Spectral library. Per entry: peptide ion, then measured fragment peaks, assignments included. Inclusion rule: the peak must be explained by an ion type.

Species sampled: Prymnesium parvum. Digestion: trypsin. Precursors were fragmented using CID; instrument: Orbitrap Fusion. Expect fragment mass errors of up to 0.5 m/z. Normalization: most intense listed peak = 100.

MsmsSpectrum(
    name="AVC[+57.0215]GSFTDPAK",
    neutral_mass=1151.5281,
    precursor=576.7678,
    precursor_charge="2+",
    peaks=[(218.03, 7, "y2"), (315.22, 23, "y3"), (360.18, 16, "a4"), (491.73, 85, "y9^2"), (531.29, 100, "y5"), (532.27, 29, "y5+i"), (567.79, 34, "precursor-H2O^2"), (765.40, 8, "y7"), (822.41, 22, "y8"), (838.43, 12, "b8"), (917.52, 18, "b9-H2O"), (982.47, 29, "y9")]
)
Confidence in the match: 0.99